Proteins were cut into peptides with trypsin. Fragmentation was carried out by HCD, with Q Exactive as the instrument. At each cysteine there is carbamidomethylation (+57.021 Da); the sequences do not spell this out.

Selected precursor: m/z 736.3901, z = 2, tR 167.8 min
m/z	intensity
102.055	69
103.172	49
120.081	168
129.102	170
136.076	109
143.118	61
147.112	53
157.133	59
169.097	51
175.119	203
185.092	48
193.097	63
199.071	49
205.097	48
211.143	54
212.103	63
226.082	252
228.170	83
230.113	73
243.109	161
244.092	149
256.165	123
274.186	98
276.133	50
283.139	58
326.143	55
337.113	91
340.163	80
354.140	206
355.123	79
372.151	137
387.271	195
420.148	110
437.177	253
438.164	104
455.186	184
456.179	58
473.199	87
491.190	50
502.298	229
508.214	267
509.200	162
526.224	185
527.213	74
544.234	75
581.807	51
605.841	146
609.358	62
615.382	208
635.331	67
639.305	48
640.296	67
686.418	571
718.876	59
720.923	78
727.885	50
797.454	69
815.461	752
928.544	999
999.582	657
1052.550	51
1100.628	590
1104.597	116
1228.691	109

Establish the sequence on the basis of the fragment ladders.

Precursor (2+) at m/z 736.3901: neutral mass 1470.766 Da.

y series (read from the C-terminus; start 19.018, water plus a proton):
y1 175.119: +156.101 = R
y2 274.186: +99.067 = V
y3 387.271: +113.085 = L/I
y4 502.298: +115.027 = D
y5 615.382: +113.084 = L/I
y6 686.418: +71.036 = A
y7 815.461: +129.043 = E
y8 928.544: +113.083 = L/I
y9 999.582: +71.038 = A
y10 1100.628: +101.046 = T
y11 1228.691: +128.063 = Q
From the end of the y ladder to the whole peptide (MH+): 243.08 = possibly D + Q, or E + N, or G + W

Reading from the N-terminal end, the b series starts at a proton (1.007):
b2 244.092: +243.085 = possibly D + Q, or E + N, or G + W
b3 372.151: +128.059 = Q
b4 473.199: +101.048 = T
b5 544.234: +71.035 = A

Partial sequence: <243.085>QTALEALDLVR. L stands for leucine or isoleucine, which have the same mass.

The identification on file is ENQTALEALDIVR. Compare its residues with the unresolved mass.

243.085 Da is EN, whose residues add up to 243.086.
Whole peptide: calculated 1470.768 Da, measured 1470.766.

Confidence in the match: very strong, 99%
Fragment ions: 102.055 [a1], 175.119 [y1], 212.103 [internal QT-H2O], 226.082 [b2-H2O], 230.113 [internal QT], 243.109 [internal NQ], 244.092 [b2], 274.186 [y2], 354.140 [b3-H2O], 355.123 [b3-NH3], 372.151 [b3], 387.271 [y3], 455.186 [b4-H2O], 473.199 [b4], 502.298 [y4], 526.224 [b5-H2O], 527.213 [b5-NH3], 544.234 [b5], 605.841 [y11-H2O^2], 615.382 [y5], 639.305 [b6-H2O], 640.296 [b6-NH3], 686.418 [y6], 797.454 [y7-H2O], 815.461 [y7], 928.544 [y8], 999.582 [y9], 1100.628 [y10], 1228.691 [y11]